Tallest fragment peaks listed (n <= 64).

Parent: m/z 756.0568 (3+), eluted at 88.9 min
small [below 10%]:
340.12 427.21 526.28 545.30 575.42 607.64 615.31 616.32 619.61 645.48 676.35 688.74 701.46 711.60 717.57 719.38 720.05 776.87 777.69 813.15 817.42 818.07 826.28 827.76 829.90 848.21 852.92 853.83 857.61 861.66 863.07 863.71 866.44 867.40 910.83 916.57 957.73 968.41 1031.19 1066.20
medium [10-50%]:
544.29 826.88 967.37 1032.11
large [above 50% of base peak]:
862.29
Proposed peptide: LHGESQDVGSKVISDVAPLESV
Match probability: 90%
Also possible: none close
Error: -0.1 ppm
Share of listed intensity explained: 66%
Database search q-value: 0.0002
Taxon: Schizosaccharomyces pombe
Measured neutral mass: 2265.149 Da
Identified fragments: y5 (544.29) | y5 13C (545.30) | y6 (615.31) | y6 13C (616.32) | b13(2+) (676.35) | b16(2+) (826.88) | b17-H2O(2+) (852.92) | b17(2+) (862.29) | b8 (866.44) | b8 13C (867.40) | b19(2+) (967.37)

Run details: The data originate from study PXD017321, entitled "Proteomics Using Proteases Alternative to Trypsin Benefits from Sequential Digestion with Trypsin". Biological source: Schizosaccharomyces pombe OY26. The sample: strain: oy26; material: whole cell lysate; extract: in-gel digest with GluC. Proteolysis was carried out with Glu-C. Instrument: LTQ Orbitrap Elite; fragmentation: CID. The fragment scans are low resolution (about ±0.5 m/z).